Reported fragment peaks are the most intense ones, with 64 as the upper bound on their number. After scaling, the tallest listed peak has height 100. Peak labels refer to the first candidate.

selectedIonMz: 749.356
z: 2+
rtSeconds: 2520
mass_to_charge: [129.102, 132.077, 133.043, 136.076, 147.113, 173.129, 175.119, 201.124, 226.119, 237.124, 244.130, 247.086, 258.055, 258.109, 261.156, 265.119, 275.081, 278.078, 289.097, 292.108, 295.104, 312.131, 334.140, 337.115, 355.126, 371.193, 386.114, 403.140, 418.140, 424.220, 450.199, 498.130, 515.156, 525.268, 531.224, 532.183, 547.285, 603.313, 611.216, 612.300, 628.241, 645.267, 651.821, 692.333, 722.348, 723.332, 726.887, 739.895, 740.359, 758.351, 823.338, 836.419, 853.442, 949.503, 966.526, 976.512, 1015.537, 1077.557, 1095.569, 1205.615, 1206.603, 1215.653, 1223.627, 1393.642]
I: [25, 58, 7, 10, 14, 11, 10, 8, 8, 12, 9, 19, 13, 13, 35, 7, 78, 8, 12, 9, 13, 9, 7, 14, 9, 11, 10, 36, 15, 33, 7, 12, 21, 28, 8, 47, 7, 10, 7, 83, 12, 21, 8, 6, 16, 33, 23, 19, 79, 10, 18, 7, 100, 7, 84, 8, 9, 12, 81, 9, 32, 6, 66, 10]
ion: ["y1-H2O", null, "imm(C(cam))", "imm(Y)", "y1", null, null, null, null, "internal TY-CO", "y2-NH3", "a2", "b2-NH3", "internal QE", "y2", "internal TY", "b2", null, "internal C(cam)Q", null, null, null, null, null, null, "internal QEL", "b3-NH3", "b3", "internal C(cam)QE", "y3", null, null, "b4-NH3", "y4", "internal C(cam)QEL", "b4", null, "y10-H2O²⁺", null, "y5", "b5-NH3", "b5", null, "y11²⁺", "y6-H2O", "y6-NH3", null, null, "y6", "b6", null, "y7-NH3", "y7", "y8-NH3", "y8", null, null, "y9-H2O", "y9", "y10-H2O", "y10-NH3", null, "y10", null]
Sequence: NC(cam)QELLQSTYNK (confidence 99%)
Modifications: carbamidomethylation on C2 | Calculated monoisotopic mass: 1496.6929 Da | Share of listed intensity explained: 79% | Backbone bonds with an ion: 11 of 11 | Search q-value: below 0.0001 | Stretches of unproven order: none

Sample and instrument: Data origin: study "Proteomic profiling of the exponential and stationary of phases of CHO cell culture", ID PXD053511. organism=Cricetulus griseus. Sample conditions: strain: CHO-K1GS (non-antibody producing); material: cell pellet; medium: CD FortiCHO with 4 mM L-glutamine; treatment: cycloheximide before harvest; dose: 100 µg/ml for 5 min; time: 96 h (exponential phase). Proteins were proteolysed with trypsin. Measured on Orbitrap Eclipse (HCD).